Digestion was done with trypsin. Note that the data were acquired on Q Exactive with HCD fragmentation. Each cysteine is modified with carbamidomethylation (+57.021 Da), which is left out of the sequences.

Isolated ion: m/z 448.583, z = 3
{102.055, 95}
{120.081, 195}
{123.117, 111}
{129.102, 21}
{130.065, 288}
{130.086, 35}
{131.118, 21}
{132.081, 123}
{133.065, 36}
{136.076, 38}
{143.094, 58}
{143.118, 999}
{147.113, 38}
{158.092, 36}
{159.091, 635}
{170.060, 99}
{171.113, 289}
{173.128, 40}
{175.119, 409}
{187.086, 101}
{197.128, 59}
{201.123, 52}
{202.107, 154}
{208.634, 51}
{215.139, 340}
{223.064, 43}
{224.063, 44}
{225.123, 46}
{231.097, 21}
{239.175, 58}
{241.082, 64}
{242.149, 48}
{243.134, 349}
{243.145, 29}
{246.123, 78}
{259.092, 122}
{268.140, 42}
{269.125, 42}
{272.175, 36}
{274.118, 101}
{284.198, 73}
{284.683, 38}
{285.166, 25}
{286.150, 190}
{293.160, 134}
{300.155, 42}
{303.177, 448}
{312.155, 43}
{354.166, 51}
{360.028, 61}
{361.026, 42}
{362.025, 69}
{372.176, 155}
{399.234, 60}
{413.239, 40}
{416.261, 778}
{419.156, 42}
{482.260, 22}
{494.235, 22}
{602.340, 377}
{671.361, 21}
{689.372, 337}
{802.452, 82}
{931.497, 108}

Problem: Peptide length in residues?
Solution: 11 amino acid residues.

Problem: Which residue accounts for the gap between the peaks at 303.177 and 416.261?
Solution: The interval measures 113.084 and matches leucine or isoleucine (L/I), residue mass 113.084.

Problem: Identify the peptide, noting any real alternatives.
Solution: GLLEELSWLQR
Match probability: 99%

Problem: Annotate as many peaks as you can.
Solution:
  175.119 y1+
  303.177 y2+
  416.261 y3+
  208.634 y3++
  602.340 y4+
  689.372 y5+
  802.452 y6+
  931.497 y7+
  171.113 b2+
  284.198 b3+
  413.239 b4+
  158.092 y1-NH3+
  285.166 y2-H2O+
  286.150 y2-NH3+
  399.234 y3-NH3+
  293.160 y4-NH3++
  671.361 y5-H2O+
  143.118 a2+
  173.128 internal LS-CO
  201.123 internal LS
  215.139 internal LE-CO
  225.123 internal LE-H2O
  231.097 internal EE-CO
  241.082 internal EE-H2O
  242.149 internal LQ
  243.134 internal LE
  246.123 internal SW-CO
  259.092 internal EE
  274.118 internal SW
  354.166 internal LEE-H2O
  372.176 internal LEE
  102.055 imm E
  159.091 imm W

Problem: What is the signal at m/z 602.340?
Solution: m/z 602.340 is labelled y4+, which refers to the last 4 residues (WLQR), charge 1+.

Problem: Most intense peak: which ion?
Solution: For m/z 143.118, the assignment is a2+: the first 2 residues (GL), charge 1+, minus CO.